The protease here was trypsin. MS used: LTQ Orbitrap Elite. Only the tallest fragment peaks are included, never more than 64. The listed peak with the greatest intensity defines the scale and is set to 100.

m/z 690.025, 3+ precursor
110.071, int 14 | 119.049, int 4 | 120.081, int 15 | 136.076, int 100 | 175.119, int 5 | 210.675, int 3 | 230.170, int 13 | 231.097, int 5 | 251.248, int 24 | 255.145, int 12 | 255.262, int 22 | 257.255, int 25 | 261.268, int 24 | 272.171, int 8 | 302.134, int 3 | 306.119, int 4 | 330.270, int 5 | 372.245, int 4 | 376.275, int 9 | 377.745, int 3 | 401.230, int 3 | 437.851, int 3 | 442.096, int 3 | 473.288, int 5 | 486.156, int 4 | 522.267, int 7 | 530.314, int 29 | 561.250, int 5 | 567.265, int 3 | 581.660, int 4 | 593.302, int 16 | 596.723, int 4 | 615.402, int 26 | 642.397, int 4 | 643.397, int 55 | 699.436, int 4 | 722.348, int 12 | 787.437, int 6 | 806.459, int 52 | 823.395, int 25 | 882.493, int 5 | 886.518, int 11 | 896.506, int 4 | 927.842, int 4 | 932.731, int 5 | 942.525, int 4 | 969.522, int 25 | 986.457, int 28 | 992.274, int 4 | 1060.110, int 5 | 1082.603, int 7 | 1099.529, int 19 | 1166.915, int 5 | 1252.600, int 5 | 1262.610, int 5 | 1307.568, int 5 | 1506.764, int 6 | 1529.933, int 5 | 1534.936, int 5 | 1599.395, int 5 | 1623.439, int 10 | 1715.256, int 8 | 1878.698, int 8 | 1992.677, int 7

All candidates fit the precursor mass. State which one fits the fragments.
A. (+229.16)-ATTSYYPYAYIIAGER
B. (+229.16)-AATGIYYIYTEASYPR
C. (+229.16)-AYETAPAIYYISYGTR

B, peptide (+229.16)-AATGIYYIYTEASYPR. Per candidate, the matched b and y ions number 1 for A, 16 for B and 2 for C.

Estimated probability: 0.99
Assignments:
175.119 → y1 +R
272.171 → y2 +P
522.267 → y4 +SY
593.302 → y5 +A
722.348 → y6 +E
823.395 → y7 +T
986.457 → y8 +Y
1099.529 → y9 +I
1262.610 → y10 +Y
372.245 → b2 +(+229.16)-AA
473.288 → b3 +T
530.314 → b4 +G
643.397 → b5 +I
806.459 → b6 +Y
969.522 → b7 +Y
1082.603 → b8 +I
255.145 → y2-NH3
615.402 → a5
231.097 → int. TE
302.134 → int. TEA
136.076 → imm Y
230.170 → whole tag